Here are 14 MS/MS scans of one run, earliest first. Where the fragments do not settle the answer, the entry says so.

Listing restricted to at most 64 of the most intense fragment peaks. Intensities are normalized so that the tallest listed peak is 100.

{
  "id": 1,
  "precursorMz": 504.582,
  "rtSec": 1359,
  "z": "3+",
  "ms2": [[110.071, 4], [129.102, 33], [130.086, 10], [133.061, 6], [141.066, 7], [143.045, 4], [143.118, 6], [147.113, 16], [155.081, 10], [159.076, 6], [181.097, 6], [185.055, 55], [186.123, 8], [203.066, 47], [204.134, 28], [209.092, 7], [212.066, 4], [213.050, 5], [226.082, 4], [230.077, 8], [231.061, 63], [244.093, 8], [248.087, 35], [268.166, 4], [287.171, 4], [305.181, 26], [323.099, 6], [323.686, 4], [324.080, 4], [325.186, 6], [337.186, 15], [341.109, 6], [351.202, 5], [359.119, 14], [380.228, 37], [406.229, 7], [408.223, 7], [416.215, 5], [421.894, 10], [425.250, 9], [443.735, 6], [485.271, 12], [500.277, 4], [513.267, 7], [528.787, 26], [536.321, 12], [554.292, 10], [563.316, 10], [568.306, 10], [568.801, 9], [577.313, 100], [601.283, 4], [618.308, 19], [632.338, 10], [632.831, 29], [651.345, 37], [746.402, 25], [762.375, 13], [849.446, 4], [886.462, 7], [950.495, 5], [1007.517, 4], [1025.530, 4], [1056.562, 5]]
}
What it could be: unknown

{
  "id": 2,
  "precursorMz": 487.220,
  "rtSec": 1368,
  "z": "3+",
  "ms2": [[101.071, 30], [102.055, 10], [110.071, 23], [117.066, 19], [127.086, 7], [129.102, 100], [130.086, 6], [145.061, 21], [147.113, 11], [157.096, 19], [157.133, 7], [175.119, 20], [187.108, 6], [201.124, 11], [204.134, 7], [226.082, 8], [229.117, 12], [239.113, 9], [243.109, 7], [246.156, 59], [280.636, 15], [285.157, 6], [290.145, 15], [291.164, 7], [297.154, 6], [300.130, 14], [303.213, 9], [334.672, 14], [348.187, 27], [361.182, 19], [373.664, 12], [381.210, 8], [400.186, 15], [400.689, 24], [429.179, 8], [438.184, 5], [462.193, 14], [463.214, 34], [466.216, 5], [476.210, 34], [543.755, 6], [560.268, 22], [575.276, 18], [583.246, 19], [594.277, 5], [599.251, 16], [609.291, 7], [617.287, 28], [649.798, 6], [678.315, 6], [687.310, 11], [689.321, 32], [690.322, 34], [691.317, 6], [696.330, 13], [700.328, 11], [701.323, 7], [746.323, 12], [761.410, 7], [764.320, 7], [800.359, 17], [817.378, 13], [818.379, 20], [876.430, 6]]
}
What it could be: unknown
A peptide near this m/z would explain some peaks: GVQNVDDAR (2+), giving b2 = 157.096; y1 = 175.119; y2 = 246.156; b3 = 285.157; y3 = 361.182; y4 = 476.210; y5 = 575.276; y6 = 689.321; y7 = 817.378

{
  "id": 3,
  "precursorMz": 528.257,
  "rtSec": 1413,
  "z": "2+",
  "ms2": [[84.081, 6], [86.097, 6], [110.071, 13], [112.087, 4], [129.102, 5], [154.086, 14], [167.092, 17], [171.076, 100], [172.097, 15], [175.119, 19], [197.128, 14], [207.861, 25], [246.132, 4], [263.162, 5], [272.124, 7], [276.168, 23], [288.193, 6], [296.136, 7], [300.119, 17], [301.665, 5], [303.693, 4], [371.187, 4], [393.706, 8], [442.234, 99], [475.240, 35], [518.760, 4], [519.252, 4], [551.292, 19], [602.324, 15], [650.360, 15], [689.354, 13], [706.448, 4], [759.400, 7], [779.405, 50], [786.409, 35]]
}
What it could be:
#1 GDPPSPSAATR [0.90]
Assigned peaks: y1 +R = 175.119; y2 +T = 276.168; y6 = 602.324; y6²⁺ = 301.665; y7 +S = 689.354; y8 +P = 786.409; y8²⁺ = 393.706; y9²⁺ +P = 442.234; precursor-H2O²⁺ = 519.252; internal SPS = 272.124; imm R-NH3 = 112.087

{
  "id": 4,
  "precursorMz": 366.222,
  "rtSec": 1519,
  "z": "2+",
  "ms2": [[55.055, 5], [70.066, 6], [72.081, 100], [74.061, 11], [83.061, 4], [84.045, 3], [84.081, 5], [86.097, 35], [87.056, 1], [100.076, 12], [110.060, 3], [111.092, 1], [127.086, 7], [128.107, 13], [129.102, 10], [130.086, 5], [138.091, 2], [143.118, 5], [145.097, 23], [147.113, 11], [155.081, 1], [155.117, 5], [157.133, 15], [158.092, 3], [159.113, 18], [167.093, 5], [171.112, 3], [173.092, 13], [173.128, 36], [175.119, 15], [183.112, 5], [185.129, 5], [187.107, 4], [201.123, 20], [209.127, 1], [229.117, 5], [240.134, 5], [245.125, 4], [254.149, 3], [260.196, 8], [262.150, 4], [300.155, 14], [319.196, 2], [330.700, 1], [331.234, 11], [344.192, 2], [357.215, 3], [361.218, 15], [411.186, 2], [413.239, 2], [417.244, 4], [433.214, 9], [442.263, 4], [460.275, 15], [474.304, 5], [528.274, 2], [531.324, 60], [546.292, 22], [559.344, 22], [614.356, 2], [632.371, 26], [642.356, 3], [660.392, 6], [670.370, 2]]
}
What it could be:
#1 VTGIVSR [0.90]
Assigned peaks: y1 +R = 175.119; y2 +S = 262.150; y3 +V = 361.218; y4 +I = 474.304; y5 +G = 531.324; y6 +T = 632.371; b2 +VT = 201.123; y1-NH3 = 158.092; y2-NH3 = 245.125; y3-NH3 = 344.192; y6-H2O = 614.356; b2-H2O = 183.112; b3-H2O = 240.134; a2 = 173.128; precursor-H2O²⁺ = 357.215; internal GI-CO = 143.118; internal VS-CO = 159.113; internal GI = 171.112; internal VS = 187.107; imm V = 72.081; imm T = 74.061; imm L/I = 86.097
Looks chimeric with: ATVEALK (2+), giving y1 = 147.113; b2 = 173.092; y2 = 260.196; y3 = 331.234; y4 = 460.275; y5 = 559.344; y6 = 660.392

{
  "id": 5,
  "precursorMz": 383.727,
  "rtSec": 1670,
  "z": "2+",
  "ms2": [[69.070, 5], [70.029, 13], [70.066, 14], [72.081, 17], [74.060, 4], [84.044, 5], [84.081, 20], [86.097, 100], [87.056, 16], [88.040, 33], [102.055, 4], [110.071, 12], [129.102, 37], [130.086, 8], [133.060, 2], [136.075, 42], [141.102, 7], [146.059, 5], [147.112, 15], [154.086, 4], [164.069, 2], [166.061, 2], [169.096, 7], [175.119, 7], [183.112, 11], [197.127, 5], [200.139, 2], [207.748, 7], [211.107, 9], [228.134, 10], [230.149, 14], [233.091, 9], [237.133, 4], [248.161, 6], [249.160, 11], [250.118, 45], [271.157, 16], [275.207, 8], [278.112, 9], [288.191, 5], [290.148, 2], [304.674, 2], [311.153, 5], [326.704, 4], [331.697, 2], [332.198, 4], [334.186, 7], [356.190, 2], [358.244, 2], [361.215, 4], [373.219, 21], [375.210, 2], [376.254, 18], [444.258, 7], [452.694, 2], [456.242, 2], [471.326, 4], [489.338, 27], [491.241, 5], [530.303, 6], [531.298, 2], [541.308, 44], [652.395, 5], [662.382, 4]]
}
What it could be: unknown

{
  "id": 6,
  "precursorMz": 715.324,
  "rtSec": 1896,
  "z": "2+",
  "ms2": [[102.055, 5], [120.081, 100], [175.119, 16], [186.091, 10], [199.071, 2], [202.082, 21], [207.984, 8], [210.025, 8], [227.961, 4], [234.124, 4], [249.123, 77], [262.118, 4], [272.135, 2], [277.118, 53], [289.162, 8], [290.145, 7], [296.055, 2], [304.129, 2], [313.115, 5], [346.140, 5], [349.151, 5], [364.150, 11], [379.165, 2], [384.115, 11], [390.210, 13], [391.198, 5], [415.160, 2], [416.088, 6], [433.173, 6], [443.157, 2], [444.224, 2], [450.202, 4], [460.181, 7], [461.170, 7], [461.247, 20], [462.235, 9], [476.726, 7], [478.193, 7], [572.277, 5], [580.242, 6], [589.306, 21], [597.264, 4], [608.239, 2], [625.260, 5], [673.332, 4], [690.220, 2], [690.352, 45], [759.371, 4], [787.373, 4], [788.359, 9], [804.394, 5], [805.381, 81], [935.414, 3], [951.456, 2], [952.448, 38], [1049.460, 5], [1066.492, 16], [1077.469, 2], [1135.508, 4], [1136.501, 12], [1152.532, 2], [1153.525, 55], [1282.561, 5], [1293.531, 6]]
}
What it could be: unknown
A peptide near this m/z would explain some peaks: FESNFNTQATNR (2+), giving y1 = 175.119; b2 = 277.118; y2 = 289.162; b3 = 364.150; y3 = 390.210; y4 = 461.247; b4 = 478.193; y5 = 589.306; b5 = 625.260; y6 = 690.352; y7 = 804.394; y10 = 1152.532

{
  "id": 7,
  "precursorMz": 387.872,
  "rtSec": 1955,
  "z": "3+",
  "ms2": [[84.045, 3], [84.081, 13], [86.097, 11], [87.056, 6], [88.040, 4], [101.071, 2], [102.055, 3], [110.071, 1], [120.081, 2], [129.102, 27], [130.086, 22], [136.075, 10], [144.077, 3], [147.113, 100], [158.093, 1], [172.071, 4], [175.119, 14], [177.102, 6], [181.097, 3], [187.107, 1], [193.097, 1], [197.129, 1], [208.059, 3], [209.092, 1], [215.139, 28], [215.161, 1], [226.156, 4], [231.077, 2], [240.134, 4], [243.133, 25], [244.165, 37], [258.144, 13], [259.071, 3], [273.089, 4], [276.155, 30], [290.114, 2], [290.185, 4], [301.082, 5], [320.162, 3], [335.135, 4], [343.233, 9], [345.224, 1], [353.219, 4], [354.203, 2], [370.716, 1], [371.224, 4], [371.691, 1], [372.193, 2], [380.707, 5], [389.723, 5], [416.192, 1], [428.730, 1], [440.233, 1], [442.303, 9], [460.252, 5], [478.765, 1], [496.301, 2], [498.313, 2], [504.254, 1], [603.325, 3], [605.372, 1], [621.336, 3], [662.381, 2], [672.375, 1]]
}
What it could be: no reliable match

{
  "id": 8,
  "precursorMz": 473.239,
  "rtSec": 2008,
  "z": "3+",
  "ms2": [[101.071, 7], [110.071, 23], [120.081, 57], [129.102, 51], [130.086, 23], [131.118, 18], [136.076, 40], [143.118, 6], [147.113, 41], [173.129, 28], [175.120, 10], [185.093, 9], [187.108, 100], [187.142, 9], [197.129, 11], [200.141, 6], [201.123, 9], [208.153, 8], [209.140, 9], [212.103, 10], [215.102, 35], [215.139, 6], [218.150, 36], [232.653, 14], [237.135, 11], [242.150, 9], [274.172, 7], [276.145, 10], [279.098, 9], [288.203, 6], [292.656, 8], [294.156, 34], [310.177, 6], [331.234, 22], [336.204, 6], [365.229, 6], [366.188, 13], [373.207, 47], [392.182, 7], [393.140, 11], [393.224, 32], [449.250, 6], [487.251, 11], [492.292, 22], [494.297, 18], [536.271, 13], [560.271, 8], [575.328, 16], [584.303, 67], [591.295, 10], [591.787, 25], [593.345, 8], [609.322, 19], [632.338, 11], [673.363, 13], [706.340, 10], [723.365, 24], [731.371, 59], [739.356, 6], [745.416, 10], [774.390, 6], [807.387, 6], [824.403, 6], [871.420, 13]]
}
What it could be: no reliable match
A peptide near this m/z would explain some peaks: GVHVVTTNDYLAK (3+), giving y1 = 147.113; y2 = 218.150; b3 = 294.156; y3 = 331.234; b4 = 393.224; b5 = 492.292; y4 = 494.297; b6 = 593.345; y5 = 609.322; y6 = 723.365

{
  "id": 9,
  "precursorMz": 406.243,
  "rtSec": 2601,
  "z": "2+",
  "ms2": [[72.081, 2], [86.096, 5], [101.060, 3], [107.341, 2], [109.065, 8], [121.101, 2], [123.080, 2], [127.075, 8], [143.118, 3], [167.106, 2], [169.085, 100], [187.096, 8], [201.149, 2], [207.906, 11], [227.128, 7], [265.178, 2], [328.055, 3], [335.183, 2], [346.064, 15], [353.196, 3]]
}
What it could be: unknown

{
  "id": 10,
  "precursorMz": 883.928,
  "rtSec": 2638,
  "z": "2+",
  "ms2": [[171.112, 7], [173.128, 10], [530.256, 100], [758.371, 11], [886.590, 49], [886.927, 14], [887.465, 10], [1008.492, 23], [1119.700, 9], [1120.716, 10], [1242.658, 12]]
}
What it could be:
#1 IGGMTC(+57.02)GSC(+57.02)AARIERK [0.35]
#2 something else [0.65]
Assigned peaks: b2 +IG = 171.112

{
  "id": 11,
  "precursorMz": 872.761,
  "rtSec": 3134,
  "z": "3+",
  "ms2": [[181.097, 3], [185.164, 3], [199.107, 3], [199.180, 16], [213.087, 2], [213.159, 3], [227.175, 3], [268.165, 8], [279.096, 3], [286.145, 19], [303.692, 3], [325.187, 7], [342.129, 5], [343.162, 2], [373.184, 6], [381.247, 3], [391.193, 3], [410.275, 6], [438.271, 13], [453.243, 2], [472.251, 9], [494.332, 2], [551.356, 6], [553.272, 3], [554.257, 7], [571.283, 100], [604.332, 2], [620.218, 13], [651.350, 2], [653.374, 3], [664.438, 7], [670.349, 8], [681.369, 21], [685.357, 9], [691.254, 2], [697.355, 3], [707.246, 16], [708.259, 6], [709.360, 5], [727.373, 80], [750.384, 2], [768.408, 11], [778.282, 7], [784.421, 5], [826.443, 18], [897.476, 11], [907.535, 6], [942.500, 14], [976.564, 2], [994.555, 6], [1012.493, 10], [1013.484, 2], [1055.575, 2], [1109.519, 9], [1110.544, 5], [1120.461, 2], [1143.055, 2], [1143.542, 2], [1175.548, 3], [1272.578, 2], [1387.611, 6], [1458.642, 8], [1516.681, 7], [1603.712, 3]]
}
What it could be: unidentified

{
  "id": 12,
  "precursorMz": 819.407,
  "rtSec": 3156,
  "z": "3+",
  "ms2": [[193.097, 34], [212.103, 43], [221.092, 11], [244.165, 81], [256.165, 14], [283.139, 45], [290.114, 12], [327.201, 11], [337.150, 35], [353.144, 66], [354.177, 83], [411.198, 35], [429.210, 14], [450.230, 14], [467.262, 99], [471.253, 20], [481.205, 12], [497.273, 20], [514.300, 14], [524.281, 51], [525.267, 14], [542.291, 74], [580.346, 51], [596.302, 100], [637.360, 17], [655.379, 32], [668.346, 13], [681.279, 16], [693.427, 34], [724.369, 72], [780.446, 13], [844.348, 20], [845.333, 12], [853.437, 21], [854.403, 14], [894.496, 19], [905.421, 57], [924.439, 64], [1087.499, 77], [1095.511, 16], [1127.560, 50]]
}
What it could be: unknown

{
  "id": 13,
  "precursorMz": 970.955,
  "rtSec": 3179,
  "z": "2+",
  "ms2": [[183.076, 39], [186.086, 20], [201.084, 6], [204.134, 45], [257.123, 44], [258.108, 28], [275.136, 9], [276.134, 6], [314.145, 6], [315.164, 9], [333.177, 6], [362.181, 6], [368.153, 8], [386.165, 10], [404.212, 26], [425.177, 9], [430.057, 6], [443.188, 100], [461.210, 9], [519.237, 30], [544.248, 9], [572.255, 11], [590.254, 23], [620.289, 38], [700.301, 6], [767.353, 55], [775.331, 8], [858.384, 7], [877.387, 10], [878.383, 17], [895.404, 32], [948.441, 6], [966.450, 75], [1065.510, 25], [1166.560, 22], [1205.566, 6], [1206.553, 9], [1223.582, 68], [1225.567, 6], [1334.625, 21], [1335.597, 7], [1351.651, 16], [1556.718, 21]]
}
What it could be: no peptide assigned

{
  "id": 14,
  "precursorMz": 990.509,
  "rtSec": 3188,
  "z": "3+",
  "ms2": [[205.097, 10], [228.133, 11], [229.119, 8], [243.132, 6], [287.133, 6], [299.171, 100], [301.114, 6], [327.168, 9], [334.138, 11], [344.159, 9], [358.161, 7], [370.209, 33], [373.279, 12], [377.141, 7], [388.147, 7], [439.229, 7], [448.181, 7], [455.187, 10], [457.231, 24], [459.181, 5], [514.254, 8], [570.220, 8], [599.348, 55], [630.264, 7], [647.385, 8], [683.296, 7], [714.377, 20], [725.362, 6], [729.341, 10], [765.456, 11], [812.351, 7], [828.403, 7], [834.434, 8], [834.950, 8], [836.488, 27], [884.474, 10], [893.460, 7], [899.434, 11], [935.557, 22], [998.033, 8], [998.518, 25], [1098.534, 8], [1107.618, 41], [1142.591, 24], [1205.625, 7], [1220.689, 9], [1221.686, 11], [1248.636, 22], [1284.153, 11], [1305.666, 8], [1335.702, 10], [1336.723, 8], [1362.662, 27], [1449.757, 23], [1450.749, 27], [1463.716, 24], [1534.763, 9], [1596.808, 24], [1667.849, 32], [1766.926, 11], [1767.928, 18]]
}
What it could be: unassigned

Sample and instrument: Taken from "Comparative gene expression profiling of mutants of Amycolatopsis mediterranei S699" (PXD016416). Species of origin: Amycolatopsis mediterranei S699. Sample conditions: material: cells. The digestion used trypsin. Measured on Q Exactive.